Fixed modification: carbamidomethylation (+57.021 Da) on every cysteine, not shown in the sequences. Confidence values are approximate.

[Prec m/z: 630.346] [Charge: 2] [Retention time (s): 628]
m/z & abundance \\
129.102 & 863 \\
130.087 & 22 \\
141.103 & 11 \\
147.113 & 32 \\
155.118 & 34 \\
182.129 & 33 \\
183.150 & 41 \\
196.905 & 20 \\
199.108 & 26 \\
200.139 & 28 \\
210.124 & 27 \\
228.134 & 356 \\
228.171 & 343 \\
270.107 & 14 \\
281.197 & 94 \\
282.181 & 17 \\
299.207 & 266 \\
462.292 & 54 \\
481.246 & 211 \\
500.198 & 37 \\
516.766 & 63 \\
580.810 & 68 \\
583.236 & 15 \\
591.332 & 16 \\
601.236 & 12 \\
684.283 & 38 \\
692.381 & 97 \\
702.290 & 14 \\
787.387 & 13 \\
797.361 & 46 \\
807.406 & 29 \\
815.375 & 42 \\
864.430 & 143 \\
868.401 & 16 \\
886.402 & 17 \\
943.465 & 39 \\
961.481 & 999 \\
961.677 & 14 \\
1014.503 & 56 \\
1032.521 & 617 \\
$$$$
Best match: VKAPGDTETTLK (confidence 0.99)
Modifications: none
Molecular formula: C54H94N14O20
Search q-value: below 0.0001
Protein match: CMP/dCMP-type deaminase domain-containing protein (SMACR_00718, A0A8S9A6B5)
Position in protein: 166-177
Species: Sordaria macrospora
Residues whose order the peaks leave open: T9-L11
Fragment assignments: 129.102 is y1-H2O; 130.087 is y1-NH3; 147.113 is y1; 200.139 is internal KA; 228.171 is b2; 270.107 is internal PGD; 281.197 is b3-H2O; 282.181 is b3-NH3; 299.207 is b3; 462.292 is y4; 481.246 is y9++; 500.198 is internal PGDTE; 516.766 is y10++; 580.810 is y11++; 591.332 is y5; 692.381 is y6; 807.406 is y7; 864.430 is y8; 943.465 is y9-H2O; 961.481 is y9; 1014.503 is y10-H2O; 1032.521 is y10

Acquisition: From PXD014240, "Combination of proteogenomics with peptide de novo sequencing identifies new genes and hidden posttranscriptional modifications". Biological source: Sordaria macrospora. Recorded for this sample: strain: R19027 (wild type); genotype: wild type; genome: PRJNA391581; material: mycelium; time: 7 days; medium: BMM liquid medium; method: trypsin digestion, pH 8. Enzyme used for proteolysis: trypsin.